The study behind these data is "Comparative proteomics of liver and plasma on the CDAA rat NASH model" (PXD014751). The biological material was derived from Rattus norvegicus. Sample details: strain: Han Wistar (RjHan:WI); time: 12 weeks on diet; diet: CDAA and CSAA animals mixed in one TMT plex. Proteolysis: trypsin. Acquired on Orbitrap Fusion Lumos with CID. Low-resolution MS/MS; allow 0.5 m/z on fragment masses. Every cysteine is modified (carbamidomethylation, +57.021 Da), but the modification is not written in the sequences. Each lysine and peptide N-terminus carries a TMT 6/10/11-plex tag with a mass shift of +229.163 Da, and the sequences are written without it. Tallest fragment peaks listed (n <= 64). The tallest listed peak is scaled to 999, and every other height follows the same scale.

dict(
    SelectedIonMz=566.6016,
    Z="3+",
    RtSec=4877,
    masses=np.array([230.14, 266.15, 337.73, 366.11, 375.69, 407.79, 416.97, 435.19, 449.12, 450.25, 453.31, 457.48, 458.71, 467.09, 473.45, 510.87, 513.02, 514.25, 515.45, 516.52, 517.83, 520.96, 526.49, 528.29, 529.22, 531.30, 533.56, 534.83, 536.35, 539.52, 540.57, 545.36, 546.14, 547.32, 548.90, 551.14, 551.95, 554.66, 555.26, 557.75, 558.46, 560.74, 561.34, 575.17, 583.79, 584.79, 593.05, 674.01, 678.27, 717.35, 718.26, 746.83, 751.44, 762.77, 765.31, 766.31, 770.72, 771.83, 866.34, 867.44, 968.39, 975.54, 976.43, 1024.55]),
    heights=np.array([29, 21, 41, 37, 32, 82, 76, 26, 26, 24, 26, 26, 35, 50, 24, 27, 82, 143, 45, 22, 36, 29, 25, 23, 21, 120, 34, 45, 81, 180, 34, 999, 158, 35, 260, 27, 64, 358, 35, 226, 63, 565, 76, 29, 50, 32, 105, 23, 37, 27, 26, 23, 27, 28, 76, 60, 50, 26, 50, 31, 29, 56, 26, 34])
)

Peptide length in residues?
It contains 12 residues.

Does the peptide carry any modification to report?
Yes, it is modified: oxidation on M1.

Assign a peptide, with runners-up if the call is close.
1. M[Oxidation]HCGTTSDQFLR	99%

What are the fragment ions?
b5-18(2+) (407.79); y3 (435.19); y9(2+) (513.02); b2 (514.25); y4-18 (545.36); precursor-18(3+) (560.74); y10(2+) (593.05); y5 (678.27); y6 (765.31); y7 (866.34); y7 13C (867.44); y9 (1024.55)

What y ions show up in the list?
y3, y5, y6, y7, y9 and y10.

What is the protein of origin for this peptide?
26S proteasome non-ATPase regulatory subunit 1 (Psmd1, O88761), residues 376 to 387.

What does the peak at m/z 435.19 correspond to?
The ion y3 accounts for m/z 435.19: the last 3 residues (FLR), charge 1+.

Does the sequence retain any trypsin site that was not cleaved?
Missed cleavages: none.